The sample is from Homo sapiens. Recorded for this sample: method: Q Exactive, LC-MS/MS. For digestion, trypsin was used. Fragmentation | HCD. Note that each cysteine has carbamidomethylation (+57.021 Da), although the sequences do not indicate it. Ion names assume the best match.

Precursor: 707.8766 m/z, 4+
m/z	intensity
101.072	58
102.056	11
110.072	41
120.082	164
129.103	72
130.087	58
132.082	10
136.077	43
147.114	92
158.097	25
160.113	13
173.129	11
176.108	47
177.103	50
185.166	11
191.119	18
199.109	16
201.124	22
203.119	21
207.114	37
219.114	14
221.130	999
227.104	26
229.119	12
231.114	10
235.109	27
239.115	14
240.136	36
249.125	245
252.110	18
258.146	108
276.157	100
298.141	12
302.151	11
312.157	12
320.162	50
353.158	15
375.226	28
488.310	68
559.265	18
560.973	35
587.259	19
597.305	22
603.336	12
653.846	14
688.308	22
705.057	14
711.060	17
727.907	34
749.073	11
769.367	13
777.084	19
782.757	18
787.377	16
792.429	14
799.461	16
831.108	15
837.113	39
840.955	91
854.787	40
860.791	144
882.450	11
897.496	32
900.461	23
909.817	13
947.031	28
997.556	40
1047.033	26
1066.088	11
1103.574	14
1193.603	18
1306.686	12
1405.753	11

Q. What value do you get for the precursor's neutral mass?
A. It is 2827.477 Da, since (m/z − 1.00728) × 4 gives that value.

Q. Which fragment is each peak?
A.
m/z 102.056: immonium E
m/z 110.072: immonium H
m/z 120.082: immonium F
m/z 129.103: y1-H2O
m/z 130.087: y1-NH3
m/z 136.077: immonium Y
m/z 147.114: y1
m/z 173.129: internal-TV-CO
m/z 191.119: internal-FA-CO
m/z 199.109: internal-PE-CO
m/z 201.124: internal-TV
m/z 207.114: internal-AY-CO
m/z 219.114: internal-FA
m/z 221.130: a2
m/z 227.104: internal-PE
m/z 229.119: internal-DL
m/z 231.114: b2-H2O
m/z 235.109: internal-AY
m/z 239.115: internal-HT
m/z 249.125: b2
m/z 252.110: internal-NH
m/z 258.146: y2-H2O
m/z 276.157: y2
m/z 298.141: internal-PEA
m/z 302.151: b3-H2O
m/z 312.157: internal-PVD
m/z 320.162: b3
m/z 353.158: internal-TNH
m/z 375.226: y3
m/z 488.310: y4
m/z 560.973: y14+++
m/z 603.336: y5
m/z 711.060: y18+++
m/z 727.907: y12++
m/z 749.073: y19+++
m/z 782.757: y20+++
m/z 792.429: y13++
m/z 799.461: y7
m/z 837.113: y21+++
m/z 840.955: y14++
m/z 860.791: y22+++
m/z 897.496: y15++
m/z 909.817: y23+++
m/z 947.031: y16++
m/z 997.556: y17++
m/z 1066.088: y18++

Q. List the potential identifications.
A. TFAYTNHTVLPEALERWPVDLVEK, very high, 99%